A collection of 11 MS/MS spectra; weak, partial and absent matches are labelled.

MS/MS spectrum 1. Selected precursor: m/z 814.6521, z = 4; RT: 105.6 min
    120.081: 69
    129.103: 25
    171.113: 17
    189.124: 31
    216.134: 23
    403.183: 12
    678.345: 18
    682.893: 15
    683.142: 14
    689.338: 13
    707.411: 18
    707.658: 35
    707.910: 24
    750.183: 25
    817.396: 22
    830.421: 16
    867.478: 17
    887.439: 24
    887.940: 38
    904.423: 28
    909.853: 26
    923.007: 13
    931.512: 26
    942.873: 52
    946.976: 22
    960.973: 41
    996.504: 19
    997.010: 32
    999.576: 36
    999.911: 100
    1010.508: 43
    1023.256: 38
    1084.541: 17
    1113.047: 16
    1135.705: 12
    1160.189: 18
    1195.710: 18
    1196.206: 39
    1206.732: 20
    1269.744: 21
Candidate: DSVRSGPFGQIFRPDNFVFGQSGAGNNWAK (fairly confident)
Peak labels:
ion	m/z
y6	689.34
y8	817.40
y9	904.42
y20²⁺	1113.05
b15²⁺	830.42
b16²⁺	887.44
b17²⁺	960.97
b18²⁺	1010.51
y1-H2O	129.10
imm. F	120.08
b16²⁺ isotope	887.94

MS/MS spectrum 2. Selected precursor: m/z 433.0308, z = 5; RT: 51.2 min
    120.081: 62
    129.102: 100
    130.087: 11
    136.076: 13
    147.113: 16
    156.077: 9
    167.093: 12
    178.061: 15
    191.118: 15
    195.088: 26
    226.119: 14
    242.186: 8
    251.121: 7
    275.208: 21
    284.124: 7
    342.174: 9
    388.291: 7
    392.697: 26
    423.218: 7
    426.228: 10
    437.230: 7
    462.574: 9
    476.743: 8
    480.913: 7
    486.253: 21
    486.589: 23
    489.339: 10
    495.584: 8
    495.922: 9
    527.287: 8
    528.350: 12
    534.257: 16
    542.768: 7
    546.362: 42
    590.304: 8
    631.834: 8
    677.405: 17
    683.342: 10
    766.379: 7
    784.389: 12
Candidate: GHGRFQTPADKAAFMGTLKK (confident)
Peak labels:
ion	m/z
y1	147.11
y2	275.21
y3	388.29
y4	489.34
y5	546.36
y6	677.41
b2	195.09
b6	683.34
b6²⁺	342.17
b7	784.39
b7²⁺	392.70
b9²⁺	476.74
b10²⁺	534.26
b14³⁺	495.58
y1-H2O	129.10
y1-NH3	130.09
y5-H2O	528.35
b7-H2O	766.38
a2	167.09
int. LK	242.19
int. PAD	284.12
imm. F	120.08
b14³⁺ isotope	495.92

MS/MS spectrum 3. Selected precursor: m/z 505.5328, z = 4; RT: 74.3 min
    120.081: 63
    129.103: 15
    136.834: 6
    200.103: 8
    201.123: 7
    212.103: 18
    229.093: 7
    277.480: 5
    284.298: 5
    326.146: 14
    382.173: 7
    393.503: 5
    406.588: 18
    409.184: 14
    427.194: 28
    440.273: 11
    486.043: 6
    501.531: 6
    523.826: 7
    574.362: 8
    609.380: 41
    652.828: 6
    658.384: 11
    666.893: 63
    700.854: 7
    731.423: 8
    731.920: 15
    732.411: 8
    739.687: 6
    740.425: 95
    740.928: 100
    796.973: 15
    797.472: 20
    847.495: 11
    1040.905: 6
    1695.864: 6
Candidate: PNNTIFDAKRLIGRKFE (fairly confident)
Peak labels:
ion	m/z
y10²⁺	609.38
y10³⁺	406.59
y11²⁺	666.89
y12²⁺	740.43
y13²⁺	796.97
y14²⁺	847.50
b2	212.10
b3	326.15
b4	427.19
y6-H2O	731.42
y6-NH3	732.41
y11-NH3²⁺	658.38
y12-NH3²⁺	731.92
b4-H2O	409.18
int. NN	229.09
imm. F	120.08
y12²⁺ isotope	740.93
y13²⁺ isotope	797.47

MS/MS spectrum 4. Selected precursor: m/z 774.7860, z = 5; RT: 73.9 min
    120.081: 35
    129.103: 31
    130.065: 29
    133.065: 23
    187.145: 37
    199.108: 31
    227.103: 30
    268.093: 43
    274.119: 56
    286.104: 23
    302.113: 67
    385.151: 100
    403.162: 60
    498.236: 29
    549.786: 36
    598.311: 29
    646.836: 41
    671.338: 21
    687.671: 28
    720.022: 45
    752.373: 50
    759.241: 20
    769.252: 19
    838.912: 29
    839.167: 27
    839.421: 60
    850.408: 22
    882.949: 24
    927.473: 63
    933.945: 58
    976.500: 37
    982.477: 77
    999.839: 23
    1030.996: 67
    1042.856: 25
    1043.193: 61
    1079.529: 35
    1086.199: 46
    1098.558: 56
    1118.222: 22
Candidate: DWTLPEEAFPLRSAPPPPPAPHHASPHHQRHDDK with an M+2 precursor (fairly confident)
Peak labels:
ion	m/z
y16²⁺	933.95
y17²⁺	982.48
y18²⁺	1031.00
y18³⁺	687.67
y19²⁺	1079.53
y19³⁺	720.02
y20³⁺	752.37
y27³⁺	999.84
y28³⁺	1042.86
y30³⁺	1118.22
b2	302.11
b3	403.16
y1-H2O	129.10
b3-H2O	385.15
b4-H2O	498.24
a2	274.12
int. PE-CO	199.11
int. PE	227.10
imm. F	120.08
y28³⁺ isotope	1043.19

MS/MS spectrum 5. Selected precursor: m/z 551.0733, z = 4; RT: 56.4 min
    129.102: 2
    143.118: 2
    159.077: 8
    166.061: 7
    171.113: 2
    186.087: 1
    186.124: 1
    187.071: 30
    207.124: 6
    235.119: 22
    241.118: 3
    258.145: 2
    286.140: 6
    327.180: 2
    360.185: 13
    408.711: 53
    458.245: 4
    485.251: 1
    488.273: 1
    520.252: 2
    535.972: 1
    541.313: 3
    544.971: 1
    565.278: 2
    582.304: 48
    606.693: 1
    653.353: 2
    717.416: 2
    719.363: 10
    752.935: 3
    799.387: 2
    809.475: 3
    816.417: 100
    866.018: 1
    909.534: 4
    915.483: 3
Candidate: VANVSLLALYKEKKERPRS (fairly confident)
Peak labels:
ion	m/z
y11²⁺	717.42
y12²⁺	752.94
y13²⁺	809.48
y14²⁺	866.02
y15²⁺	909.53
y15³⁺	606.69
b2	171.11
a2	143.12

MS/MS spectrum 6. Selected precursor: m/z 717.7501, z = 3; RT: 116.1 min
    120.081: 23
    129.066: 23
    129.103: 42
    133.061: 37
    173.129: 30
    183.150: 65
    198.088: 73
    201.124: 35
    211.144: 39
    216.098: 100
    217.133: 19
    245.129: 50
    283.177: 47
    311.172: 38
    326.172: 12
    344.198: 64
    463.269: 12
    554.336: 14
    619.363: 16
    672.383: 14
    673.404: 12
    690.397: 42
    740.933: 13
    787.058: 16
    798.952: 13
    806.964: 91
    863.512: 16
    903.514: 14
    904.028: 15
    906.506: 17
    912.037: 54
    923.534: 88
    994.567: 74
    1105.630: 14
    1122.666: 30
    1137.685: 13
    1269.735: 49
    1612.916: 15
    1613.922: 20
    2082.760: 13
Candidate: GASLPLPFVFKAPIRPDLVN (confident)
Peak labels:
ion	m/z
y1	133.06
y8	923.53
y9	994.57
y10	1122.67
y11	1269.74
y14	1612.92
y14²⁺	806.96
y15²⁺	863.51
y16²⁺	912.04
b2	129.07
b3	216.10
b17²⁺	904.03
y8-NH3	906.51
y10-NH3	1105.63
y16-NH3²⁺	903.51
b3-H2O	198.09
b4-H2O	311.17
int. SL-CO	173.13
int. LP-CO	183.15
int. SL	201.12
int. LP	211.14
int. PF-CO	217.13
int. PF	245.13
int. PDL	326.17
int. PFV	344.20
int. PLPFV	554.34
int. PFVFK	619.36
int. PFVFKA	690.40
imm. F	120.08
y14 isotope	1613.92

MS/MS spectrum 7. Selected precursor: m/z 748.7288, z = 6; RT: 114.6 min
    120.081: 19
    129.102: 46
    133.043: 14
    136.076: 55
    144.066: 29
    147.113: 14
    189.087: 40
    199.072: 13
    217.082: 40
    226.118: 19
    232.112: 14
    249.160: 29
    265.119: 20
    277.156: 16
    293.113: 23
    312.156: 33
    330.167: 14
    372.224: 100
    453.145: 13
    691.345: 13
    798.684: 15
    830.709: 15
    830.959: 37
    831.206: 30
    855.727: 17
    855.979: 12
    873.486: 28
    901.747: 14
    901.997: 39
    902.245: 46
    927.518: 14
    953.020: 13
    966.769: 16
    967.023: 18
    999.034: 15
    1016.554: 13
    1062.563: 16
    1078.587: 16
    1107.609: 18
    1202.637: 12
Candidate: DTLYEC(cam)VNAVLQSSKDKKRNFLETVELQIGLKNYDPQK with an M+3 precursor (tentative)
Peak labels:
ion	m/z
y1	147.11
y3	372.22
y9	1062.56
y15²⁺	873.49
b2	217.08
b3	330.17
y1-H2O	129.10
b2-H2O	199.07
b3-H2O	312.16
a2	189.09
int. YEC(cam)	453.15
imm. F	120.08
imm. C(cam)	133.04
imm. Y	136.08

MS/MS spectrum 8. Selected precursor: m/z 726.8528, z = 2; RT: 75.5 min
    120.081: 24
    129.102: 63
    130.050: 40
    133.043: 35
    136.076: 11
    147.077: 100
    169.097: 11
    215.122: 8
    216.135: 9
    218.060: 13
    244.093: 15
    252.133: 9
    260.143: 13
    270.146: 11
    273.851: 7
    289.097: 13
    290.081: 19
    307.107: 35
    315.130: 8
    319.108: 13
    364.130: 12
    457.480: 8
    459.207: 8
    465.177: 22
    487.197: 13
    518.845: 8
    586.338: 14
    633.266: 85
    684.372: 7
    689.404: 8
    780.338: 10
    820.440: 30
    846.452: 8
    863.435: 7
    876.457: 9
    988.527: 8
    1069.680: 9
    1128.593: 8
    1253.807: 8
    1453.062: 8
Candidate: MKLNVSFPATGC(cam)Q (confident)
Peak labels:
ion	m/z
y1	147.08
y2	307.11
y3	364.13
y4	465.18
y6	633.27
y7	780.34
b2	260.14
b5	586.34
b7	820.44
b9	988.53
y1-NH3	130.05
y2-H2O	289.10
y2-NH3	290.08
b11-H2O	1128.59
int. PA	169.10
int. GC(cam)	218.06
int. PAT-H2O	252.13
int. PAT	270.15
int. TGC(cam)	319.11
int. PATGC(cam)	487.20
imm. F	120.08
imm. C(cam)	133.04

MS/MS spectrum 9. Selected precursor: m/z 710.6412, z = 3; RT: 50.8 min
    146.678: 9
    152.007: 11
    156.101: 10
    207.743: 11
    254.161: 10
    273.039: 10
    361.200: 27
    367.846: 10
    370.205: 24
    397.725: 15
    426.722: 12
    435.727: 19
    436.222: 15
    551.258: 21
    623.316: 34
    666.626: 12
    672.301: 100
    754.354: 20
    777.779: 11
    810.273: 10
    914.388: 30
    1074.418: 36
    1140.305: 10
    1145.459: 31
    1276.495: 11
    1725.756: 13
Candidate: DPRHGKYMAC(cam)C(cam)MLYRGD (fairly confident)
Peak labels:
ion	m/z
y5	623.32
y6	754.35
y7	914.39
y8	1074.42
y9	1145.46
y10	1276.50
y16³⁺	672.30

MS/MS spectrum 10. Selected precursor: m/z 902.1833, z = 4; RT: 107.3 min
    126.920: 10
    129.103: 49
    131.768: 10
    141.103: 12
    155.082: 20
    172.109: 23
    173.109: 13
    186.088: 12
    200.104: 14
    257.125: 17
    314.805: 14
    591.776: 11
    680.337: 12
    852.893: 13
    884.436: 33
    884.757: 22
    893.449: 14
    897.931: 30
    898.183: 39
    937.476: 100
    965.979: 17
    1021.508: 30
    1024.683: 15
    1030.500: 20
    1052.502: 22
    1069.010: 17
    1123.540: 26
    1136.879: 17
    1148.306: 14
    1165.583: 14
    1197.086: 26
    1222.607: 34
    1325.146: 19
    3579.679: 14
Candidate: QAGQC(cam)GNQIGAKFWEIISEEHGIDPTGVYRGTS (fairly confident)
Peak labels:
ion	m/z
y9	937.48
y10	1052.50
y11	1165.58
y12	1222.61
y13²⁺	680.34
y16²⁺	852.89
y18²⁺	965.98
y19²⁺	1030.50
y20²⁺	1123.54
y24²⁺	1325.15
b2	200.10
b3	257.13
a2	172.11
parent-NH3⁴⁺	897.93
int. GQ	186.09
parent-NH3⁴⁺ isotope	898.18

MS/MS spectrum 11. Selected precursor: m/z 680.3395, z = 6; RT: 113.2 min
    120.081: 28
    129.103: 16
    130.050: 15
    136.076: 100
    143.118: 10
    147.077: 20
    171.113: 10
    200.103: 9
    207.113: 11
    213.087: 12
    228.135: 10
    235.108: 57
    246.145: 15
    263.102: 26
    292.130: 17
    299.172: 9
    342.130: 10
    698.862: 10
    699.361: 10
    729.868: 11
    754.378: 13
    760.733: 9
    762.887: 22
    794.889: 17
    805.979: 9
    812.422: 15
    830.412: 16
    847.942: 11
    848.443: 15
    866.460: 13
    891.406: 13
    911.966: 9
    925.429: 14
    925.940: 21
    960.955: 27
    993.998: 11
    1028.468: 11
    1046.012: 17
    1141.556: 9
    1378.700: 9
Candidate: DFFN(deam)GKELNKSINPDEAVAYGAAVQAAILHGDKSEEVQ with an M+1 precursor (leaning); or DFFNGKELNKSIN(deam)PDEAVAYGAAVQAAILHGDKSEEVQ with an M+1 precursor (doubtful); or DFFNGKELN(deam)KSINPDEAVAYGAAVQAAILHGDKSEEVQ with an M+1 precursor (doubtful)
Peak labels, taking the likeliest candidate:
ion	m/z
y1	147.08
y2	246.15
y8	891.41
y9	1028.47
y10	1141.56
y13²⁺	698.86
y14²⁺	762.89
y15²⁺	812.42
y16²⁺	847.94
y18²⁺	911.97
b2	263.10
b16²⁺	925.43
b17²⁺	960.96
b19²⁺	1046.01
y1-NH3	130.05
y2-H2O	228.14
y13-H2O	1378.70
y14-NH3²⁺	754.38
b14-NH3²⁺	794.89
a2	235.11
int. AV-CO	143.12
int. AV	171.11
int. QA	200.10
int. PD	213.09
int. AYG	292.13
int. AVQ	299.17
int. PDE	342.13
imm. F	120.08
imm. Y	136.08
y13²⁺ isotope	699.36
y16²⁺ isotope	848.44

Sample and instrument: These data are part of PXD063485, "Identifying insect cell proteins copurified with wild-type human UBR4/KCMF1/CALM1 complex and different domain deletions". Taxon: Trichoplusia ni. Experimental condition: strain: High Five cells; material: purified recombinant human UBR4/KCMF1/CALM1 complex with copurified insect proteins; extract: HisTrap affinity and size-exclusion purification. Protein cleavage by Asp-N. These are HCD spectra acquired on Orbitrap Exploris 480.